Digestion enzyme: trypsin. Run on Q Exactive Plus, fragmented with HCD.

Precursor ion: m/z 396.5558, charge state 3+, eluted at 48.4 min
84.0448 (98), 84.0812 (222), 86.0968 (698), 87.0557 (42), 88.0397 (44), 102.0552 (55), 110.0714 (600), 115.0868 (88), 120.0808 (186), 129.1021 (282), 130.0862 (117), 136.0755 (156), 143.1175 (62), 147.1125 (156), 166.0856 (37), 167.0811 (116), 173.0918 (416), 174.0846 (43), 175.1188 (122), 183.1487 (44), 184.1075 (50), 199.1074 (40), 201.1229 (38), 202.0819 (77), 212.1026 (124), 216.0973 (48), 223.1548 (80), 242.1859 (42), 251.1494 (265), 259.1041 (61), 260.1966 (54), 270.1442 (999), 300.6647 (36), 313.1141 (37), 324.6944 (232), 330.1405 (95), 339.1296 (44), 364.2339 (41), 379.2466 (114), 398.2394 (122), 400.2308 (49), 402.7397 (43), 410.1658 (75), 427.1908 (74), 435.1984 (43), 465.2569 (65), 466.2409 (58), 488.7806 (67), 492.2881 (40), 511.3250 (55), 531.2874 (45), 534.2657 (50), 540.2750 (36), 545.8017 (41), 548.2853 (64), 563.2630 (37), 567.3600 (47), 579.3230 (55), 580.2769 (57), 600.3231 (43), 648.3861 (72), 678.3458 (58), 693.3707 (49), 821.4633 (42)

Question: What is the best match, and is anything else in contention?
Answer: PNSGAIHLKPPG (0.99)

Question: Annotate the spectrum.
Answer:
y3 270.1442
Imm-L/I 86.0968
Imm-H 110.0714
y2 173.0918
IH internal 251.1494
y6²⁺ 324.6944
Imm-K-NH3 84.0812
b2 212.1026
y4 398.2394
HLK internal 379.2466
NSGA internal 330.1405
IH-CO internal 223.1548
NS internal 202.0819
b5-NH3 410.1658
b5 427.1908
y6 648.3861
y10²⁺ 488.7806
NSG internal 259.1041
y5 511.3250
a2 184.1075
SGA internal 216.0973
b4-NH3 339.1296
LK internal 242.1859
Imm-N 87.0557
IHL internal 364.2339
y11²⁺ 545.8017
b6 540.2750